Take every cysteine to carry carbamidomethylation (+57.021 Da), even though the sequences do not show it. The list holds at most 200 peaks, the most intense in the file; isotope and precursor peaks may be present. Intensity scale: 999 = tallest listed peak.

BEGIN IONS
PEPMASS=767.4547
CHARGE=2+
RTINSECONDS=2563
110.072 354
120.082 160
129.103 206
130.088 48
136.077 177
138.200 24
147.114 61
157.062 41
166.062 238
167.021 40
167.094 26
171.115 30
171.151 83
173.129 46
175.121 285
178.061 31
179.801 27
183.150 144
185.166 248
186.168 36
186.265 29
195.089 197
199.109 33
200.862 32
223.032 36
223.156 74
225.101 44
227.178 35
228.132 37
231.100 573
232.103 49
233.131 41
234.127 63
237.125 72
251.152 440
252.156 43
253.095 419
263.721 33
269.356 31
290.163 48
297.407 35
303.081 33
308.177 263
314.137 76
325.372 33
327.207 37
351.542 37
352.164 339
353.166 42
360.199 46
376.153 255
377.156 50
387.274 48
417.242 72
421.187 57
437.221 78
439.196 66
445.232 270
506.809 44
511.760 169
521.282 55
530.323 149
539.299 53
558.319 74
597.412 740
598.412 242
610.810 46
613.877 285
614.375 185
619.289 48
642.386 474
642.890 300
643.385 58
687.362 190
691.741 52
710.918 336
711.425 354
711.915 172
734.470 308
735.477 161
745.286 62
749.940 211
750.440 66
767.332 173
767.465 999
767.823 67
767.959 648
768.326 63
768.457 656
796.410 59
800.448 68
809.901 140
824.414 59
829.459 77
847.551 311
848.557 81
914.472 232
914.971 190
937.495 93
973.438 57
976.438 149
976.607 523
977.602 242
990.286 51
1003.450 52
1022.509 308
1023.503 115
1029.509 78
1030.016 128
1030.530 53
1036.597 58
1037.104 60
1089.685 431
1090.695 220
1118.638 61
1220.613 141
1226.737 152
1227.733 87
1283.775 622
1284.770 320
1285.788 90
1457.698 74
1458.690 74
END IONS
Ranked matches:
1) IHGHIELHPLLVR (confidence 99%)
Modifications: none; Formula: C71H116N22O16; Error: +0.6 ppm; Cleavages seen: 10 of 12; Source protein: Deoxynucleoside triphosphate triphosphohydrolase SAMHD1 (SAMHD1, Q9Y3Z3); Protein positions: 122-134; Protein's organism: Homo sapiens
Peak labels: H immonium 110.072; int. HG-CO 167.094; y1 175.121; int. HG 195.089; a2 223.156; int. LL 227.178; b2 251.152; b2+i 252.156; b3-H2O 290.163; b3 308.177; y3 387.274; a4 417.242; b4 445.232; a5 530.323; b5 558.319; y5 597.412; y5+i 598.412; y10^2 613.877; y10^2+i 614.375; y11^2 642.386; y11^2+i 642.890; y11^2+2i 643.385; b6 687.362; y12^2 710.918; y12^2+i 711.425; y6 734.470; y6+i 735.477; b7 800.448; y7 847.551; y7+i 848.557; b8 937.495; y8 976.607; y8+i 977.602; y9 1089.685; y9+i 1090.695; y10 1226.737; y10+i 1227.733; y11 1283.775; y11+i 1284.770

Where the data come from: Species of origin: Homo sapiens. Precursors were fragmented using HCD.